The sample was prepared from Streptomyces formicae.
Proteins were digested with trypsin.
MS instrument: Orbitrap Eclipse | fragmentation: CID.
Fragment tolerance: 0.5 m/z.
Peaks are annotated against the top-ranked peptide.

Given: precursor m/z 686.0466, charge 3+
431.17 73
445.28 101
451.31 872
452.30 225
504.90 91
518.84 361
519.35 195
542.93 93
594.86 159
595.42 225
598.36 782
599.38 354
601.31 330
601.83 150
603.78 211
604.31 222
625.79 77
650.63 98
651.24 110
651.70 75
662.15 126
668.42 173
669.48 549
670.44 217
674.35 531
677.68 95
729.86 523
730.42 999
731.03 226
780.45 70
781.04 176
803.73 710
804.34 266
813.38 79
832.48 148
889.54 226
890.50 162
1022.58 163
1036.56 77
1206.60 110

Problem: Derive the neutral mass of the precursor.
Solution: 2055.118 Da, obtained as 3 × (m/z − 1.00728).

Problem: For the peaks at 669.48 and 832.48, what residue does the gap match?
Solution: The observed gap, 163.00, agrees with the residue mass of tyrosine (Y), 163.06.

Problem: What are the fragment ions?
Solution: 451.31 [y1+] | 598.36 [y2+] | 669.48 [y3+] | 832.48 [y4+] | 889.54 [b6+] | 445.28 [b6++] | 1036.56 [b7+] | 518.84 [b7++] | 729.86 [b11++] | 803.73 [b12++] | 1206.60 [b9-H2O+] | 603.78 [b9-H2O++] | 452.30 [y1+ isotope] | 599.38 [y2+ isotope] | 670.44 [y3+ isotope] | 890.50 [b6+ isotope]

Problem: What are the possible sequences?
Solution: [TMTpro]-LVEDGAFSTYAFK[TMTpro] [99%]

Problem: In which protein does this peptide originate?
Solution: Phenylacetate-CoA oxygenase/reductase, PaaK subunit (KY5_4108c, A0A291QC90), residues 81 to 93.

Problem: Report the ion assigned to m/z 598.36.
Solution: At m/z 598.36: y2+, corresponding to the last 2 residues (FK), charge 1+.

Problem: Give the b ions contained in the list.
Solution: b6, b7, b11 and b12.

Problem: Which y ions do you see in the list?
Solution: y1, y2, y3 and y4.